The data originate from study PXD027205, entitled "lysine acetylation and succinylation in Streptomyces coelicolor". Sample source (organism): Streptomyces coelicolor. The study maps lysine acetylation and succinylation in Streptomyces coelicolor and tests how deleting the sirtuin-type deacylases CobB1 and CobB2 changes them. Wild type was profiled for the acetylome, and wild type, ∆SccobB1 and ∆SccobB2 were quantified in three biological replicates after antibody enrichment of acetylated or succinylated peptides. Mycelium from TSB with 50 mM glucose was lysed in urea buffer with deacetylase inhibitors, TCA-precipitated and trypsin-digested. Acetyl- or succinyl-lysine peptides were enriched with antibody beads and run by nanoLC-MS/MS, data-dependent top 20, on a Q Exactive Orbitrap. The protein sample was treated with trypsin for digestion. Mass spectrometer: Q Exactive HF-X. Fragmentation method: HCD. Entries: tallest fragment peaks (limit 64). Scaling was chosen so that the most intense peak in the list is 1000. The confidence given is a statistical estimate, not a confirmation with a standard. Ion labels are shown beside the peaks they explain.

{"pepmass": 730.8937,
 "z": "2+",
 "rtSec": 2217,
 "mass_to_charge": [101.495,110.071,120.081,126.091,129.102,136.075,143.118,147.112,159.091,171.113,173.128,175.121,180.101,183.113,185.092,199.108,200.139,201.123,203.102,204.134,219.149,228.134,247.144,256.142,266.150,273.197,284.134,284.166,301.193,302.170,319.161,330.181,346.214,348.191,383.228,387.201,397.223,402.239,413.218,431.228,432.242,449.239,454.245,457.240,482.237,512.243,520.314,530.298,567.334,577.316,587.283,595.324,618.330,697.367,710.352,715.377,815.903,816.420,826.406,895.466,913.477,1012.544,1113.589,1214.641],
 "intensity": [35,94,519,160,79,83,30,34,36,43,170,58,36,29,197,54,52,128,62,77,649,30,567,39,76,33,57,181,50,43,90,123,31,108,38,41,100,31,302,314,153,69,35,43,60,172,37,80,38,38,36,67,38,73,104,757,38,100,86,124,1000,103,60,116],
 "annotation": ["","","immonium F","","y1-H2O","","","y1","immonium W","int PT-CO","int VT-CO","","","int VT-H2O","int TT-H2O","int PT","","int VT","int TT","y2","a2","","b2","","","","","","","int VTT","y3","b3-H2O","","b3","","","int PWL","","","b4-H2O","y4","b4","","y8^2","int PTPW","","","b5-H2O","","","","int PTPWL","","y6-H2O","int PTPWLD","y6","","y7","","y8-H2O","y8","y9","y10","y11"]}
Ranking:
* FVTTVPTPWLDGK - near certain
PTMs: none; Formula: C70H105N15O19; Explained intensity: 76%; Cleavage: one end was not made by the enzyme; Order not shown by the fragments: F1-V2, P8-W9